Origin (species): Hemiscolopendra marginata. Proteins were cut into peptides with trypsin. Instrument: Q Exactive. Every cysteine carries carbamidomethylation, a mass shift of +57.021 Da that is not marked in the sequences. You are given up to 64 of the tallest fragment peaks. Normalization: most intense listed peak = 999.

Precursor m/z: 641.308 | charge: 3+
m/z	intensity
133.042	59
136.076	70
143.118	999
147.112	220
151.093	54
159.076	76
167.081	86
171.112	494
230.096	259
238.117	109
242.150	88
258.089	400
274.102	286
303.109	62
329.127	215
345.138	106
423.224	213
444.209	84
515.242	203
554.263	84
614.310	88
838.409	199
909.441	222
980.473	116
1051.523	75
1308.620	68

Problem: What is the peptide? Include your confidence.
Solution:
  AVASDAVPCAAAGNLMFEK, 0.99

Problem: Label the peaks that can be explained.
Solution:
imm(C(cam))	133.042
a2	143.118
y1	147.112
int AS	159.076
b2	171.112
int PC-CO	230.096
b3	242.150
int PC	258.089
int ASD	274.102
int CAA	303.109
int PCA	329.127
int ASDA	345.138
y3	423.224
b5	444.209
b6	515.242
y4	554.263
b7	614.310
y7	838.409
y8	909.441
y9	980.473
y10	1051.523
y12	1308.620

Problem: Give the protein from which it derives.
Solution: Scol-GGT (A0A646QI04), residues 41 to 59 (shared; other genes: 1).

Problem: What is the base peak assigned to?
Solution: m/z 143.118 = a2; the first 2 residues (AV), charge 1+, minus CO.

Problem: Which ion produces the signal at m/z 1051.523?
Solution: Ion: y10. m/z: 1051.523. Corresponds to the last 10 residues (AAAGNLMFEK), charge 1+.